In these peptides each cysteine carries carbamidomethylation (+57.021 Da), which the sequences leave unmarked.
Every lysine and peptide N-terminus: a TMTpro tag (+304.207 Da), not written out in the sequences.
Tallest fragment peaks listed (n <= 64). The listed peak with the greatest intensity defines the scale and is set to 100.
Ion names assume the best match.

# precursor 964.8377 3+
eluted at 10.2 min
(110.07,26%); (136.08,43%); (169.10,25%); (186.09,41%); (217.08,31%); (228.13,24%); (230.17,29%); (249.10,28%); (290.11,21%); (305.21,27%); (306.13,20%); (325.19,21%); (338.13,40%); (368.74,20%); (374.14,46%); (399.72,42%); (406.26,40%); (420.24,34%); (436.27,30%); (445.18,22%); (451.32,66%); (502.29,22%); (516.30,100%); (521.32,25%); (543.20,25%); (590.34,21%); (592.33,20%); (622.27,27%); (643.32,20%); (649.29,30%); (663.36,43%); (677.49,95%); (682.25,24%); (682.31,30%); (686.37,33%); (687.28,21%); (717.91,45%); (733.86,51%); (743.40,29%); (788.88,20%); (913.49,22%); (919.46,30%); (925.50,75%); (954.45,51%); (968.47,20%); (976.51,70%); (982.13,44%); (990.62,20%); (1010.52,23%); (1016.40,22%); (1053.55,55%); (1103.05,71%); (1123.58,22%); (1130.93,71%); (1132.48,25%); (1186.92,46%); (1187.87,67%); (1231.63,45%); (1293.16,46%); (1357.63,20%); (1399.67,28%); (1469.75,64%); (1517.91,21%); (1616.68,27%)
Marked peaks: y1 at 451.32; y3 at 677.49; y6 at 990.62; y10++ at 717.91; b1 at 406.26; b3 at 592.33; b4 at 663.36; b6 at 925.50; b7 at 1053.55; int PEM[Oxidation]A at 445.18; int PEM[Oxidation]ANQ at 687.28; immonium Y at 136.08; cleaved tag at 305.21
Best hit: TGEAYVQFEEPEM[Oxidation]ANQALLK (90%)
Mods: oxidation on M13
Protein match: G-rich sequence factor 1 (GRSF1, Q12849)
Position in protein: 290-309
Taxon: Homo sapiens
Measured neutral mass: 2891.491 Da

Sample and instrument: The sample analysed here came from Homo sapiens. Conditions of this sample: run type: fraction series; material: spinal cord tissue; extract: high-pH reversed-phase peptide fraction; fraction: 62. The enzyme used for digestion was trypsin. Recorded with HCD fragmentation (instrument: Orbitrap Astral).